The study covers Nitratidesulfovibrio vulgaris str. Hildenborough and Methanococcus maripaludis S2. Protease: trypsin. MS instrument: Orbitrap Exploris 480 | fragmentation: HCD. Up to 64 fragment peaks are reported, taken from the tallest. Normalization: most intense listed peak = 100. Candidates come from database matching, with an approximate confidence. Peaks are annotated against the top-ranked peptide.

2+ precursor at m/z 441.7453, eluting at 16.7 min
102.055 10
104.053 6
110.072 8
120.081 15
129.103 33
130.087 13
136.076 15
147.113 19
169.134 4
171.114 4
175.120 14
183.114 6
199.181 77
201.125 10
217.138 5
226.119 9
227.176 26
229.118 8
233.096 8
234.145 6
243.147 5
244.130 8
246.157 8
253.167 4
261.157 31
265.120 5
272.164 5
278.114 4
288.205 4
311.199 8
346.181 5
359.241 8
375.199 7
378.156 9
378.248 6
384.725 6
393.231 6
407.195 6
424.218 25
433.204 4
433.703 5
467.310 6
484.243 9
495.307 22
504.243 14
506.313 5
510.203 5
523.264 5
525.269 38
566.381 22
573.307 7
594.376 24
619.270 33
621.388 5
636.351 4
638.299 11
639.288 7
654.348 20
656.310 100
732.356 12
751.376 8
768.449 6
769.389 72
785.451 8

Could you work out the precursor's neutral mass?
A neutral mass of 881.476 Da follows from (m/z − 1.00728) × 2.

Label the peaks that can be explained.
{"y1": 147.113, "y2": 261.157, "y3": 424.218, "y4": 525.269, "y5": 656.310, "y6": 769.389, "b2": 227.176, "y1-H2O": 129.103, "y1-NH3": 130.087, "y2-H2O": 243.147, "y2-NH3": 244.130, "y3-NH3": 407.195, "y5-H2O": 638.299, "y5-NH3": 639.288, "y6-H2O": 751.376, "a2": 199.181, "internal-MT": 233.096, "internal-TY": 265.120, "internal-YN": 278.114, "internal-LMT": 346.181, "internal-MTYN": 510.203, "imm M": 104.053, "imm Y": 136.076}

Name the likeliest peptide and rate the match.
{"ILMTYNK": "confident"}
Another precursor seems to contribute: LRPGAVLDEEAR/3 at m/z 442.58, with y1 175.120, y2 246.157, y3 375.199, b5 495.307, y4 504.243, b6 594.376, y5 619.270, y6 732.356